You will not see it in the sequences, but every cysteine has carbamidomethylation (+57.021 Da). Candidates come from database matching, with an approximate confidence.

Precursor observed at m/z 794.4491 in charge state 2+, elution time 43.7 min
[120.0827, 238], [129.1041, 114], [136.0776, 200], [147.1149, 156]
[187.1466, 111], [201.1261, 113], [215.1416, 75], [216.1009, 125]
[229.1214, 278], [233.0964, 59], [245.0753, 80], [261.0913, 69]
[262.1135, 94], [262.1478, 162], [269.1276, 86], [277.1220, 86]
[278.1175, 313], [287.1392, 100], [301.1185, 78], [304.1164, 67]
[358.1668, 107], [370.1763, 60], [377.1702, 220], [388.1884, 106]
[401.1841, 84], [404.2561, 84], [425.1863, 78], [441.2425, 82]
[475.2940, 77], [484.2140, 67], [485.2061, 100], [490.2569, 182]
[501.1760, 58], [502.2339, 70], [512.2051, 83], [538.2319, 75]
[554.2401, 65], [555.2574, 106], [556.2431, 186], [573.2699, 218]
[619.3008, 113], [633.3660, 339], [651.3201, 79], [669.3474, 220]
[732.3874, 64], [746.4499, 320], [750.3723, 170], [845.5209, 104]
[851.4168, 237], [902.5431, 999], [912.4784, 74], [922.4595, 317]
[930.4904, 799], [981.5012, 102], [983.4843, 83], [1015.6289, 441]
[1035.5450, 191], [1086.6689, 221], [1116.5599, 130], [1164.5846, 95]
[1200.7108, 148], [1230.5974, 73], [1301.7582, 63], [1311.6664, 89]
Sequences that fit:
#1 ATNTNAIGVIGTAGTVK [99%]
Molecular formula: C67H118N20O24
Monoisotopic mass: 1586.8628 Da
Precursor mass error: +13.1 ppm
Bonds covered: 11 of 16
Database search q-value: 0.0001
Taxon: Carnobacterium maltaromaticum
Fragment matches: y1-H2O (129.1041) | y1 (147.1149) | b3-H2O (269.1276) | b3 (287.1392) | b4-H2O (370.1763) | b4 (388.1884) | int NTNA (401.1841) | y4 (404.2561) | y5 (475.2940) | b5-NH3 (485.2061) | b5 (502.2339) | b6-H2O (555.2574) | b6-NH3 (556.2431) | b6 (573.2699) | y7 (633.3660) | y8 (746.4499) | y9 (845.5209) | y10 (902.5431) | y11 (1015.6289) | y12 (1086.6689) | y13 (1200.7108) | y14 (1301.7582)
Probably mixed in: YNFELATGSSAAETK (2+), giving b2 (278.1175) | b3 (425.1863) | y8 (750.3723) | y9 (851.4168) | y10 (922.4595) | y11 (1035.5450) | y12 (1164.5846) | y13 (1311.6664)

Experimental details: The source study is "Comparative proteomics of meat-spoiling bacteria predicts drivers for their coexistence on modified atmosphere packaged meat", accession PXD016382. The sample: material: bacterial cells; medium: meat simulation medium; time: exponential growth phase. The protease here was trypsin. How were the spectra acquired? On Q Exactive HF-X, using HCD.